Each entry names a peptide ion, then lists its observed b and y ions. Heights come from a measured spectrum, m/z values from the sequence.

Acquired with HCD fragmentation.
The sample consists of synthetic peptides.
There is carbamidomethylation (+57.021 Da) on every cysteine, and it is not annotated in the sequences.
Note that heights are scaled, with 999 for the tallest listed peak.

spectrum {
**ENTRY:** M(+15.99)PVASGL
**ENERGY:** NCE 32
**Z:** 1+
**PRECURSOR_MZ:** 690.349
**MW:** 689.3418
m/z | Height | annotation
:-: | :-: | :-:
189.123 | 70 | y2
245.095 | 579 | b2
276.155 | 80 | y3
344.164 | 999 | b3
347.193 | 90 | y4
415.201 | 440 | b4
446.261 | 30 | y5
502.233 | 140 | b5
543.314 | 140 | y6
559.254 | 70 | b6
}

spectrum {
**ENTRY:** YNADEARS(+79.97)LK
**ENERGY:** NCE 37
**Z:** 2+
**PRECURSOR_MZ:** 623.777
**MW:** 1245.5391
m/z | Height | annotation
:-: | :-: | :-:
147.113 | 320 | y1
260.197 | 100 | y2
278.114 | 999 | b2
349.151 | 150 | b3
464.178 | 40 | b4
654.333 | 90 | y5
820.358 | 60 | b7
898.403 | 80 | y7
969.440 | 190 | y8
}

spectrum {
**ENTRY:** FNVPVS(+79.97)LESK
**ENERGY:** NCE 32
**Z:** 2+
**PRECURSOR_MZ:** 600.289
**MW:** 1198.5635
m/z | Height | annotation
:-: | :-: | :-:
147.113 | 50 | y1
234.145 | 50 | y2
262.119 | 999 | b2
361.187 | 70 | b3
363.187 | 20 | y3
420.199 | 110 | y7²⁺
476.271 | 20 | y4
643.270 | 20 | y5
839.391 | 240 | y7
938.459 | 40 | y8
}

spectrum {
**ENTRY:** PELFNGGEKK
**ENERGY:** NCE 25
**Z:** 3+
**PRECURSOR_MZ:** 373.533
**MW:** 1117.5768
m/z | Height | annotation
:-: | :-: | :-:
138.108 | 110 | y2²⁺
147.113 | 140 | y1
227.103 | 689 | b2
231.140 | 100 | y4²⁺
259.650 | 250 | y5²⁺
275.208 | 260 | y2
316.672 | 70 | y6²⁺
340.187 | 999 | b3
390.206 | 180 | y7²⁺
404.250 | 60 | y3
446.748 | 280 | y8²⁺
461.272 | 290 | y4
486.743 | 20 | b9²⁺
487.255 | 360 | b4
511.269 | 190 | y9²⁺
518.293 | 889 | y5
601.298 | 30 | b5
632.336 | 370 | y6
779.405 | 240 | y7
844.384 | 20 | b8
}

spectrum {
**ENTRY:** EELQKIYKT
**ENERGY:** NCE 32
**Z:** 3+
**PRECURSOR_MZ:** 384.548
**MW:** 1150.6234
m/z | Height | annotation
:-: | :-: | :-:
120.066 | 959 | y1
248.160 | 999 | y2
259.092 | 140 | b2
262.658 | 30 | y4²⁺
326.705 | 260 | y5²⁺
390.734 | 60 | y6²⁺
411.224 | 869 | y3
447.276 | 200 | y7²⁺
524.308 | 380 | y4
652.403 | 509 | y5
741.414 | 50 | b6
780.461 | 120 | y6
}

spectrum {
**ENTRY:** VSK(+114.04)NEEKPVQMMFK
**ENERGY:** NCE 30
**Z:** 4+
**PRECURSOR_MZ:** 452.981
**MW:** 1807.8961
m/z | Height | annotation
:-: | :-: | :-:
147.113 | 569 | y1
187.108 | 300 | b2
294.181 | 789 | y2
425.222 | 679 | y3
440.725 | 400 | y7²⁺
504.772 | 160 | y8²⁺
513.764 | 120 | b8²⁺
541.606 | 80 | y12³⁺
543.289 | 90 | b4
556.262 | 999 | y4
563.299 | 190 | b9²⁺
569.293 | 100 | y9²⁺
570.617 | 160 | y13³⁺
684.321 | 290 | y5
690.836 | 519 | y11²⁺
783.389 | 220 | y6
880.442 | 899 | y7
929.469 | 70 | b7
1008.537 | 50 | y8
}

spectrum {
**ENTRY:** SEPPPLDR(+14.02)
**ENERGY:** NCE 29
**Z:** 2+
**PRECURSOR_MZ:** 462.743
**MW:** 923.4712
m/z | Height | annotation
:-: | :-: | :-:
189.135 | 70 | y1
217.082 | 110 | b2
257.653 | 70 | y4²⁺
306.179 | 500 | y5²⁺
354.706 | 999 | y6²⁺
417.246 | 10 | y3
514.298 | 230 | y4
611.351 | 240 | y5
708.404 | 270 | y6
}

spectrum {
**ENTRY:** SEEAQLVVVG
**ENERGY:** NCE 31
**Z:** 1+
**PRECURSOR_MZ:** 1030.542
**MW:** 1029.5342
m/z | Height | annotation
:-: | :-: | :-:
217.082 | 470 | b2
346.124 | 649 | b3
417.162 | 639 | b4
545.220 | 529 | b5
658.304 | 999 | b6
757.373 | 669 | b7
856.441 | 310 | b8
}

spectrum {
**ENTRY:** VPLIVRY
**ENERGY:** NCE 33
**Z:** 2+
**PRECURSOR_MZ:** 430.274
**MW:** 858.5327
m/z | Height | annotation
:-: | :-: | :-:
182.081 | 170 | y1
197.128 | 90 | b2
310.213 | 20 | b3
338.182 | 30 | y2
380.739 | 609 | y6²⁺
423.297 | 10 | b4
437.251 | 270 | y3
550.335 | 959 | y4
663.419 | 999 | y5
760.472 | 420 | y6
}

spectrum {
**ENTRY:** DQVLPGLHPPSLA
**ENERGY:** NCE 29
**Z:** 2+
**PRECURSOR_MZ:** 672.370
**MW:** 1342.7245
m/z | Height | annotation
:-: | :-: | :-:
244.093 | 819 | b2
343.161 | 869 | b3
444.751 | 70 | y9²⁺
456.245 | 100 | b4
484.277 | 340 | y5
501.293 | 20 | y10²⁺
621.336 | 40 | y6
791.441 | 40 | y8
888.494 | 999 | y9
1001.578 | 210 | y10
1100.646 | 100 | y11
}

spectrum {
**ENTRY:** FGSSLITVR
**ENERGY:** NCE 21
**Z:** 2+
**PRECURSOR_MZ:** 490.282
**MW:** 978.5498
m/z | Height | annotation
:-: | :-: | :-:
175.119 | 80 | y1
205.097 | 599 | b2
274.187 | 80 | y2
292.129 | 250 | b3
301.205 | 30 | y5²⁺
375.235 | 539 | y3
379.161 | 80 | b4
388.237 | 110 | y7²⁺
488.319 | 999 | y4
492.245 | 230 | b5
601.403 | 350 | y5
605.329 | 100 | b6
688.435 | 380 | y6
706.377 | 20 | b7
775.467 | 589 | y7
832.489 | 440 | y8
}

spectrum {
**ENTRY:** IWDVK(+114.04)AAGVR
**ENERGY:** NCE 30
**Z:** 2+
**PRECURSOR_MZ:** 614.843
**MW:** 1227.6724
m/z | Height | annotation
:-: | :-: | :-:
175.119 | 60 | y1
274.187 | 10 | y2
300.171 | 210 | b2
331.209 | 90 | y3
358.214 | 20 | y6²⁺
402.246 | 110 | y4
407.748 | 70 | y7²⁺
415.198 | 230 | b3
465.262 | 30 | y8²⁺
473.283 | 230 | y5
514.266 | 20 | b4
558.301 | 300 | y9²⁺
715.421 | 310 | y6
756.404 | 30 | b5
814.489 | 240 | y7
827.441 | 10 | b6
898.478 | 10 | b7
929.516 | 999 | y8
1115.596 | 110 | y9
}

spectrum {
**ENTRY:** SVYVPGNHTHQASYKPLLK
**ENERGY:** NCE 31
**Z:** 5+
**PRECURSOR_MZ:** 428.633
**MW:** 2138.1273
m/z | Height | annotation
:-: | :-: | :-:
147.113 | 521 | y1
187.108 | 565 | b2
235.670 | 130 | y4²⁺
260.197 | 478 | y2
350.171 | 87 | b3
429.247 | 130 | y11³⁺
470.334 | 999 | y4
531.955 | 87 | y14³⁺
564.306 | 695 | y15³⁺
592.843 | 87 | y10²⁺
598.429 | 130 | y5
711.896 | 130 | y12²⁺
717.357 | 87 | b7
761.492 | 87 | y6
797.428 | 217 | y14²⁺
845.955 | 87 | y15²⁺
848.524 | 391 | y7
919.561 | 304 | y8
1047.620 | 87 | y9
}